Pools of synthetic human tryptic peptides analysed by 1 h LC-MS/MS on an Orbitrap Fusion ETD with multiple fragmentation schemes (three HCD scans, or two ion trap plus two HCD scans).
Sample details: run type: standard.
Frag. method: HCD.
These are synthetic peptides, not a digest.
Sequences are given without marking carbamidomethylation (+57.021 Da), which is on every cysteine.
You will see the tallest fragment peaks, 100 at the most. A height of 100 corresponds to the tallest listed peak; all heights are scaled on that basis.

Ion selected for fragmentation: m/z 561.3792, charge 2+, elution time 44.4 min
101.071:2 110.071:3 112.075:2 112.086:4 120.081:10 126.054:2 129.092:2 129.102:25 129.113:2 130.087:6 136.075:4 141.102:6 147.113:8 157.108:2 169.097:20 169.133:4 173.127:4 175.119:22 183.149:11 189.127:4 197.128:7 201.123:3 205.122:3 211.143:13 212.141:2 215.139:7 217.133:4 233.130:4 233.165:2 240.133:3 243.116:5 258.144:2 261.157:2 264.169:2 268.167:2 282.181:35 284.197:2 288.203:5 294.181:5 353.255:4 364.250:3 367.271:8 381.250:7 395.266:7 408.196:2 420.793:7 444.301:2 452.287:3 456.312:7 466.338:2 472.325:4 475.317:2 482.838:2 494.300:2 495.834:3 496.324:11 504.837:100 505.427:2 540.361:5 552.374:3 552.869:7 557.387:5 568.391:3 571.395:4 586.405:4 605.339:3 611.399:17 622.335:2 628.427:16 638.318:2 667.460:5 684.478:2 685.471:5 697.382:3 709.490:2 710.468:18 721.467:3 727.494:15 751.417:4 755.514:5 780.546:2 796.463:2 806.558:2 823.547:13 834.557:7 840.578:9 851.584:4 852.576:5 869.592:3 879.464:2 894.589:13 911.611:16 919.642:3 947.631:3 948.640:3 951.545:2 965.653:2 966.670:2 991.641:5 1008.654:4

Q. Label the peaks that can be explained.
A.
504.84	y9^2+
282.18	b3
175.12	y1
169.10	PA internal
710.47	y6-NH3
611.40	y5-NH3
911.61	y8
628.43	y5
727.49	y6
823.55	y7-NH3
894.59	y8-NH3
211.14	b2
183.15	a2
496.32	y9-NH3^2+
840.58	y7
367.27	a4
834.56	b8
552.87	p-NH3^2+
381.25	PALV internal
395.27	b4
420.79	y7^2+
456.31	y8^2+
141.10	PA-CO internal
991.64	y9-NH3
540.36	y4-NH3
557.39	y4
288.20	y2
112.09	immonium R-NH3
552.37	p-H2O^2+
452.29	PALVA internal
364.25	y6^2+
919.64	a9
948.64	b9 isotope
947.63	b9
264.17	b3-H2O
284.20	ALV internal
444.30	y3
129.11	immonium R
806.56	a8
157.11	y1-H2O

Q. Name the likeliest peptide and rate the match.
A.
#1 LPALVALRLR, probability 0.99

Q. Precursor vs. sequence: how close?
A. m/z (calc) = 561.3795; error = -0.5 ppm.

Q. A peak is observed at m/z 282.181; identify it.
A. Peak m/z 282.181 -> b3: the first 3 residues (LPA), charge 1+.

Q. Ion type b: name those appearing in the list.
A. b2, b3, b4, b8 and b9.

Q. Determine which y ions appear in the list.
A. y1, y2, y3, y4, y5, y6, y7, y8 and y9.